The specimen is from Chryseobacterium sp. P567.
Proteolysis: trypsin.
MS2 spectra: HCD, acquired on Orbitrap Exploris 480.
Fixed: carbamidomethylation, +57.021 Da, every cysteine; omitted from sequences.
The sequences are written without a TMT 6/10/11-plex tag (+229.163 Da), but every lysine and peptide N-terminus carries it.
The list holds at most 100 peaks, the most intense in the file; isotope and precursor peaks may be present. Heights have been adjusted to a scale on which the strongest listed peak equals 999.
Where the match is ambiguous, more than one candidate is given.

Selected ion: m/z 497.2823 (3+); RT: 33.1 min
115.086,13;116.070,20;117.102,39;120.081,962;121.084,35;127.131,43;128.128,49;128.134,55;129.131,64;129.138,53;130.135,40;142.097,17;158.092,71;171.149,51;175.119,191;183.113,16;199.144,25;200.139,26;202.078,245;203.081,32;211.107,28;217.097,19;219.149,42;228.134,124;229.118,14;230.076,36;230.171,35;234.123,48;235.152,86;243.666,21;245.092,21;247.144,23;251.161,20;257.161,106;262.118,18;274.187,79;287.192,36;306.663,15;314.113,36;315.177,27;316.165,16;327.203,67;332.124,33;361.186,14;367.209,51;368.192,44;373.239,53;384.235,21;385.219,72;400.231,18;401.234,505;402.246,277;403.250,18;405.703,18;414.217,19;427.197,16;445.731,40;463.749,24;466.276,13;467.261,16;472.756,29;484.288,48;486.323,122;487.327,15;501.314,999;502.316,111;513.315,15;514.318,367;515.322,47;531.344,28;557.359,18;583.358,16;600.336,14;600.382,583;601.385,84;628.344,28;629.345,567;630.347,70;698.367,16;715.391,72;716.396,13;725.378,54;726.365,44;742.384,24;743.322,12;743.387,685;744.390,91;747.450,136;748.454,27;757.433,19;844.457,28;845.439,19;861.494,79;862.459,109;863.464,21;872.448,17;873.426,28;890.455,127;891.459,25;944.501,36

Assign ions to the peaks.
[(175.119, "y1"), (274.187, "y2"), (402.246, "y3"), (501.314, "y4"), (251.161, "y4^2"), (600.382, "y5"), (747.450, "y6"), (861.494, "y7"), (287.192, "b1"), (401.234, "b2"), (514.318, "b3"), (629.345, "b4"), (743.387, "b5"), (890.455, "b6"), (158.092, "y1-NH3"), (257.161, "y2-NH3"), (384.235, "y3-H2O"), (385.219, "y3-NH3"), (484.288, "y4-NH3"), (583.358, "y5-NH3"), (725.378, "b5-H2O"), (726.365, "b5-NH3"), (872.448, "b6-H2O"), (873.426, "b6-NH3"), (373.239, "a2"), (486.323, "a3"), (715.391, "a5"), (862.459, "a6"), (171.149, "VV-CO internal"), (199.144, "VV internal"), (200.139, "NL-CO internal"), (219.149, "FV-CO internal"), (228.134, "NL internal"), (229.118, "LD internal"), (230.076, "DN internal"), (234.123, "NF-CO internal"), (247.144, "FV internal"), (262.118, "NF internal"), (327.203, "VVQ internal"), (361.186, "NFV internal"), (120.081, "F immonium"), (230.171, "whole tag"), (127.131, "reporter ion"), (128.128, "reporter ion"), (128.134, "reporter ion"), (129.131, "reporter ion"), (129.138, "reporter ion"), (130.135, "reporter ion"), (121.084, "F immonium M+1"), (403.250, "y3 M+1"), (487.327, "a3 M+1"), (502.316, "y4 M+1"), (515.322, "b3 M+1"), (601.385, "y5 M+1"), (630.347, "b4 M+1"), (716.396, "a5 M+1"), (744.390, "b5 M+1"), (748.454, "y6 M+1"), (863.464, "a6 M+1"), (891.459, "b6 M+1")]

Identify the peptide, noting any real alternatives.
GNLDNFVVQVR
Reliability: 99%

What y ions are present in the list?
y1, y2, y3, y4, y5, y6 and y7.

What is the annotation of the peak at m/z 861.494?
Ion y7 is the peak at m/z 861.494: the last 7 residues (NFVVQVR), charge 1+.

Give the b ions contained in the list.
b1, b2, b3, b4, b5 and b6.